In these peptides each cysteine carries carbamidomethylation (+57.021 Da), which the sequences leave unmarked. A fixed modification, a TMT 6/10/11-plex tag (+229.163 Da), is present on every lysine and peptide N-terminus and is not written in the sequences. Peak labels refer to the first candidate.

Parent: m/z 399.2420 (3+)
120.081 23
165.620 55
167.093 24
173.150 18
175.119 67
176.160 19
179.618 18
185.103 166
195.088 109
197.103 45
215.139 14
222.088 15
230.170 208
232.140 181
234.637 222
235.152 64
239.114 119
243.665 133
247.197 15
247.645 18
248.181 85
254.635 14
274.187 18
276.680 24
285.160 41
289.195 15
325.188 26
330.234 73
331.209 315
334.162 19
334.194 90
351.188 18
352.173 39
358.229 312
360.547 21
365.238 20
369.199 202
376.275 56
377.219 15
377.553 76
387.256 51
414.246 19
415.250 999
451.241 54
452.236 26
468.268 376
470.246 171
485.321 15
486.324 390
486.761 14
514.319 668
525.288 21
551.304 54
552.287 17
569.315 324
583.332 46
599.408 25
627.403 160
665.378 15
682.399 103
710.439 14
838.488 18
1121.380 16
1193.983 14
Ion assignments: y2 +RV (274.19); y3 +G (331.21); y4 +H (468.27); y4^2 (234.64); y5 +T (569.32); y5^2 (285.16); y6 +L (682.40); y8 +GV (838.49); b1 +Q (358.23); b2 +G (415.25); b3 +V (514.32); b4 +L (627.40); y4-NH3 (451.24); y5-H2O (551.30); y5-NH3 (552.29); y6-NH3 (665.38); b5-H2O (710.44); a1 (330.23); a2 (387.26); a3 (486.32); a4 (599.41); internal HG-CO (167.09); internal HG (195.09); internal LT (215.14); internal TH (239.11); internal HGR (351.19); internal THGR (452.24); cleaved tag (230.17)
Top candidate: QGVLTHGRV
Assignment confidence: confident
Next best: none in contention
Chemical formula: C49[13C]4H91N16[15N]O14; Calculated monoisotopic mass: 1194.7036 Da; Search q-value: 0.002; Organism: Homo sapiens; Observed mass: 1194.704 Da; Stretches of unproven order: R8-V9

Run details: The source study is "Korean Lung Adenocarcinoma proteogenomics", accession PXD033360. Species: Homo sapiens. Protein cleavage by trypsin. Note that the data were acquired on Q Exactive with HCD fragmentation.